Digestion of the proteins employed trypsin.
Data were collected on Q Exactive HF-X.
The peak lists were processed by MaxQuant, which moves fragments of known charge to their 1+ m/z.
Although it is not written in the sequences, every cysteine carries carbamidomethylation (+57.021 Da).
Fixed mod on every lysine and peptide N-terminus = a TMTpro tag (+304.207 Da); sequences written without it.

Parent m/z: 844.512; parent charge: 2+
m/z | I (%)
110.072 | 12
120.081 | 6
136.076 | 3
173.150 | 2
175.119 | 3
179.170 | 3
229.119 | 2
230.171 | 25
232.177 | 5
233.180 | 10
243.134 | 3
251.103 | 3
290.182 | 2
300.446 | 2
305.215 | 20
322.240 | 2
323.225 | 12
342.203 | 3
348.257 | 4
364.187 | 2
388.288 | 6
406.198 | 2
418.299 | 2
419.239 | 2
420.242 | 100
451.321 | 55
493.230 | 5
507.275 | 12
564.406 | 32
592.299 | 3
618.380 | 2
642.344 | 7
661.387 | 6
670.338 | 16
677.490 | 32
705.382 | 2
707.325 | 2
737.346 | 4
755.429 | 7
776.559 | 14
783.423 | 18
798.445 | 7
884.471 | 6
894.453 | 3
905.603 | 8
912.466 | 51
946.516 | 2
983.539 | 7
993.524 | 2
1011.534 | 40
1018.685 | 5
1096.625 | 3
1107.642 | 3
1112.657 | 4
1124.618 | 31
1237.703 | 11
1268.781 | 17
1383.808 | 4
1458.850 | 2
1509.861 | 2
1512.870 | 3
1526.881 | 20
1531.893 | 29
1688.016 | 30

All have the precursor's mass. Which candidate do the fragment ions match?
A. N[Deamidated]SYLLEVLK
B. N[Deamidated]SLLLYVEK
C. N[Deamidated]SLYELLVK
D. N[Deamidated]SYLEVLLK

The answer is D. b and y ions with a match: 11 for A, 5 for B, 9 for C and 15 for D.

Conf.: 0.99
What each peak is: {"imm Y": 136.076, "internal EV": 229.119, "internal LE": 243.134, "internal SY": 251.103, "cleaved tag": 305.215, "internal LEV": 342.203, "internal SYL": 364.187, "internal YLE": 406.198, "b1": 420.242, "y1": 451.321, "internal SYLE": 493.230, "b2": 507.275, "y2": 564.406, "a3": 642.344, "b3": 670.338, "y3": 677.490, "a4": 755.429, "y4": 776.559, "b4": 783.423, "a5": 884.471, "b5-H2O": 894.453, "y5": 905.603, "b5": 912.466, "a6": 983.539, "b6-H2O": 993.524, "b6": 1011.534, "y6": 1018.685, "a7": 1096.625, "b7": 1124.618, "b8": 1237.703, "y8": 1268.781, "precursor": 1688.016}